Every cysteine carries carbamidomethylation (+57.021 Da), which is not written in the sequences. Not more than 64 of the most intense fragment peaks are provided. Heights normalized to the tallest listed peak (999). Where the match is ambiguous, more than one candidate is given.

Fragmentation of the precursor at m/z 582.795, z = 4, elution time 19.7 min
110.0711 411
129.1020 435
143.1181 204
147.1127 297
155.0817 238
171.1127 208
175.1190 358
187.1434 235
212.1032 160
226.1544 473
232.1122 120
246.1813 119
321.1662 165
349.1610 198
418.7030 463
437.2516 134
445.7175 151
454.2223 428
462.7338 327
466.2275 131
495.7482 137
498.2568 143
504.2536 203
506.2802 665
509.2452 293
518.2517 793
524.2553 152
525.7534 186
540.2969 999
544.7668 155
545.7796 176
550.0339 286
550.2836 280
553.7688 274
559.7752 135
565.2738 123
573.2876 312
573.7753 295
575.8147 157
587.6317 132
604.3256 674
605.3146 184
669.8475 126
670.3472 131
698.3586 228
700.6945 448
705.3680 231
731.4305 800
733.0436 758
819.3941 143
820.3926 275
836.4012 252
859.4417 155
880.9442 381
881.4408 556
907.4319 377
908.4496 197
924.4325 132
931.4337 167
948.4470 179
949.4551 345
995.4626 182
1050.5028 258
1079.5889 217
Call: MPGGPKPGGGPGMGAPGGHPKPPHR (confidence 99%)
Elemental formula: C101H158N34O26S2
Theoretical neutral mass: 2327.1528 Da
Share of listed intensity explained: 54%
Protein: Splicing factor, proline- and glutamine-rich (Sfpq, Q8VIJ6)
Taxon: Mus musculus
Order not shown by the fragments: G3-K6, P7-G10, P16-H19, P20-K21, P22-H24
Ions assigned: 110.0711 (imm(H)) | 155.0817 (int(PG)) | 175.1190 (y1) | 212.1032 (int(PGG)) | 226.1544 (int(PK)) | 349.1610 (int(PGGH)) | 418.7030 (b10++) | 437.2516 (int(PGGPK)) | 495.7482 (b12++) | 498.2568 (y15+++) | 506.2802 (y4) | 540.2969 (y10++) | 550.0339 (y24++++) | 550.2836 (b6-H2O) | 575.8147 (y11++) | 587.6317 (y19+++) | 604.3256 (y12++) | 669.8475 (y13++) | 670.3472 (y13++ iso1) | 698.3586 (y14++) | 700.6945 (y23+++) | 731.4305 (y6) | 733.0436 (y24+++) | 819.3941 (b10-NH3) | 836.4012 (b10) | 880.9442 (y19++) | 881.4408 (y19++ iso1) | 1079.5889 (y10)

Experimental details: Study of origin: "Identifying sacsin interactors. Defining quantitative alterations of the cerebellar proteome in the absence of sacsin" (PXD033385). The study covers Homo sapiens and Mus musculus. The sample: strain: C57BL/6; material: cerebellum; genotype: wild type; extract: whole tissue lysate (8 M urea); method: Orbitrap Exploris 480. Proteolysis was carried out with trypsin. Ion dissociation was performed by HCD.